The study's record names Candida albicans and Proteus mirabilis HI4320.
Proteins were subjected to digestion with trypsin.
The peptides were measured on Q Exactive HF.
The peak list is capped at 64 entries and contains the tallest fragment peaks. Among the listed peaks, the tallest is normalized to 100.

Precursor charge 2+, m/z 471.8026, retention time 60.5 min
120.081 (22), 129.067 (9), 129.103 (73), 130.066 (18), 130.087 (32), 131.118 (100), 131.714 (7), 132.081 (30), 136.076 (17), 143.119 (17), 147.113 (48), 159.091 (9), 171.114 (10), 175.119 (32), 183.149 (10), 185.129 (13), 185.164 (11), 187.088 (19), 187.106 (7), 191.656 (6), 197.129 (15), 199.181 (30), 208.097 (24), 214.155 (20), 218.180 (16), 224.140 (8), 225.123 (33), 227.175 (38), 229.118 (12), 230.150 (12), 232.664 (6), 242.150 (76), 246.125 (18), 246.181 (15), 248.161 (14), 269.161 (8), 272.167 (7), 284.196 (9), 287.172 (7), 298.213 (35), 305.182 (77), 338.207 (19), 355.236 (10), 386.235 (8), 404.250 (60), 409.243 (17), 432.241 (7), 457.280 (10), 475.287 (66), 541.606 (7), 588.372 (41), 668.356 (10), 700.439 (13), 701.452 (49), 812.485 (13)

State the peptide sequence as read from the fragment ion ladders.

For the precursor at m/z 471.8026 in charge state 2+, the neutral mass is 941.591 Da.

y ladder, starting at 19.018 for water plus a proton, read from the C-terminus:
y1 147.113: +128.095 = K
y2 248.161: +101.048 = T
y3 305.182: +57.021 = G
y4 404.250: +99.068 = V
y5 475.287: +71.037 = A
y6 588.372: +113.085 = L/I
y7 701.452: +113.080 = L/I
Going from the last y ion to the whole peptide (MH+): 241.15 = possibly L/I + Q

With a proton (1.007) as the starting point, the b ladder from the N-terminus reads:
b2 242.150: +241.143 = possibly L/I + Q
b3 355.236: +113.086 = L/I

The steps fix [241.143]LLAVGTK, where a mass stands for residues that they leave open. Read L as L or I.

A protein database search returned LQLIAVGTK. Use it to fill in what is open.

The gap of 241.143 is LQ, calculated 241.143.
Peptide mass: 941.591 Da (calculated).

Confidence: very high, 99%
Fragment ions:
| m/z | ion |
|---|---|
| 129.103 | y1-H2O |
| 130.087 | y1-NH3 |
| 143.119 | int. AV-CO |
| 147.113 | y1 |
| 171.114 | int. AV |
| 185.129 | int. IA |
| 199.181 | int. LI-CO |
| 214.155 | a2 |
| 224.140 | b2-H2O |
| 225.123 | b2-NH3 |
| 227.175 | int. LI |
| 230.150 | y2-H2O |
| 242.150 | b2 |
| 248.161 | y2 |
| 284.196 | int. IAV |
| 287.172 | y3-H2O |
| 298.213 | int. LIA |
| 305.182 | y3 |
| 338.207 | b3-NH3 |
| 355.236 | b3 |
| 386.235 | y4-H2O |
| 404.250 | y4 |
| 457.280 | y5-H2O |
| 475.287 | y5 |
| 588.372 | y6 |
| 701.452 | y7 |
| 812.485 | y8-NH3 |